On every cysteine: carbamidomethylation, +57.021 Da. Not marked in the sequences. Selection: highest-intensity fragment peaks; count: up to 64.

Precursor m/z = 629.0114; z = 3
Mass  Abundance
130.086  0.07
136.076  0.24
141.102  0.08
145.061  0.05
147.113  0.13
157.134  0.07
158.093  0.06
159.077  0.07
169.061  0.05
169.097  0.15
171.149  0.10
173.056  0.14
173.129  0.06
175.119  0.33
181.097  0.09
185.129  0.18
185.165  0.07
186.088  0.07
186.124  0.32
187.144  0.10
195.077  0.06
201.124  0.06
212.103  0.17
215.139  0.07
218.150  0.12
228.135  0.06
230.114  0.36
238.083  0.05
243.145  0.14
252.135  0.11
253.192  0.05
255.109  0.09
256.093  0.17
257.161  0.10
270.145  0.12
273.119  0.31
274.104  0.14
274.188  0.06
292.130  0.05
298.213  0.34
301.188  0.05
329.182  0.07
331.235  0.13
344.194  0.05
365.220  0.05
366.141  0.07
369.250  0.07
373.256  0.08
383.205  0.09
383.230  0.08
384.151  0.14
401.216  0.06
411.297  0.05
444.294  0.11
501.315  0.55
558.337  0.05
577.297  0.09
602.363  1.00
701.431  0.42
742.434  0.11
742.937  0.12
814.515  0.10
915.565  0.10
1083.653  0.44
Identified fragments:
141.102 internal-PA-28
145.061 a2
158.093 y1-17
159.077 internal-GT
169.097 internal-PA
173.056 b2
173.129 internal-VT-28
175.119 y1
186.088 internal-QG
186.124 internal-GK
187.144 internal-TL-28
201.124 internal-VT
212.103 internal-TQ-18
215.139 internal-TL
228.135 internal-GAV
230.114 internal-TQ
243.145 internal-GGK
252.135 internal-PAT-18
256.093 b3-18
257.161 y2-17
270.145 internal-PAT
273.119 internal-GTGG
274.104 b3
274.188 y2
329.182 internal-VTGA
344.194 internal-TGGK
373.256 y3
383.230 internal-PATL
384.151 b4-18
444.294 y4
501.315 y5
602.363 y6
701.431 y7
742.434 y16^2
742.937 y16^2 13C
814.515 y8
915.565 y9
1083.653 y11
Rank 1: GDTQGTGGKPATLVTGAVVR
Confidence: 99%
PTMs: none | Elemental formula: C79H137N25O28 | Calculated monoisotopic mass: 1884.0065 Da | Precursor error: +3.1 ppm | Bond coverage: 13 of 19

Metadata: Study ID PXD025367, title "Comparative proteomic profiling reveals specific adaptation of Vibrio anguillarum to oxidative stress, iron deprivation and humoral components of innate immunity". Derived from Vibrio anguillarum. Digestion enzyme: trypsin. The spectra come from Q Exactive, and fragmentation was by HCD.